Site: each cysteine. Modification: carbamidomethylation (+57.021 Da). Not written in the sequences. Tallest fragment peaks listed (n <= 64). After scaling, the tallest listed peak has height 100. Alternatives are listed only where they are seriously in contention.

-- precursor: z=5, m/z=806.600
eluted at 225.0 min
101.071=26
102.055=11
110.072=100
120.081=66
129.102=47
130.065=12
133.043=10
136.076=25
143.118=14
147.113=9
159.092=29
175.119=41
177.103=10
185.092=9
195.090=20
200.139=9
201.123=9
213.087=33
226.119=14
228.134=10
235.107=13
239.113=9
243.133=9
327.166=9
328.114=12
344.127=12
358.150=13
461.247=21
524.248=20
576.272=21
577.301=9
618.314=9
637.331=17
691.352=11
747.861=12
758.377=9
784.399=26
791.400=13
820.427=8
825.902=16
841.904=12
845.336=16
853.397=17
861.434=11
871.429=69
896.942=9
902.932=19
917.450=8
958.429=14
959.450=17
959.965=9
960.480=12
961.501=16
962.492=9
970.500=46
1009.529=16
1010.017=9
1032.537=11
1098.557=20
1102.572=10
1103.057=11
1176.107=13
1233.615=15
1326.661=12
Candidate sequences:
1) NPQTHLKDPDMVWDFWSLRPESLHQVSFLFSDR isolated at M+1 - 0.80
2) N(deam)PQTHLKDPDMVWDFWSLRPESLHQVSFLFSDR - 0.10
From protein: Catalase (CAT, P04040) | Taxon: Homo sapiens | Observed mass: 4027.964 Da (M+1 peak)
Fragment ions under the best match:
101.071=26 = Imm-Q
102.055=11 = Imm-E
110.072=100 = Imm-H
120.081=66 = Imm-F
129.102=47 = ?
130.065=12 = ?
133.043=10 = ?
136.076=25 = ?
143.118=14 = ?
147.113=9 = ?
159.092=29 = Imm-W
175.119=41 = y(1)
177.103=10 = ?
185.092=9 = int DP-CO
195.090=20 = ?
200.139=9 = int QV-CO
201.123=9 = int SL
213.087=33 = int DP
226.119=14 = int PQ
228.134=10 = int QV
235.107=13 = int SF
239.113=9 = int TH
243.133=9 = ?
327.166=9 = int PQT
328.114=12 = int DPD
344.127=12 = int PDM
358.150=13 = ?
461.247=21 = ?
524.248=20 = y(4)
576.272=21 = ?
577.301=9 = ?
618.314=9 = y(10) 2+
637.331=17 = y(5)
691.352=11 = b(6)
747.861=12 = ?
758.377=9 = ?
784.399=26 = y(6)
791.400=13 = ?
820.427=8 = ?
825.902=16 = ?
841.904=12 = ?
845.336=16 = ?
853.397=17 = ?
861.434=11 = ?
871.429=69 = y(7)
896.942=9 = ?
902.932=19 = ?
917.450=8 = b(8)-NH3
958.429=14 = ?
959.450=17 = ?
959.965=9 = ?
960.480=12 = ?
961.501=16 = ?
962.492=9 = ?
970.500=46 = y(8)
1009.529=16 = y(17) 2+
1010.017=9 = ?
1032.537=11 = ?
1098.557=20 = y(9)
1102.572=10 = y(18) 2+
1103.057=11 = ?
1176.107=13 = y(19) 2+
1233.615=15 = y(20) 2+
1326.661=12 = y(21) 2+

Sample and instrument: The material is from Homo sapiens. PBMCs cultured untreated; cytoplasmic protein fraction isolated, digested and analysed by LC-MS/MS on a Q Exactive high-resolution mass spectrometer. Experimental condition: material: peripheral blood mononuclear cells; treatment: untreated control; extract: cytoplasmic proteins; method: LC-MS/MS, Q Exactive. Enzyme: trypsin. How were the ions fragmented? By HCD.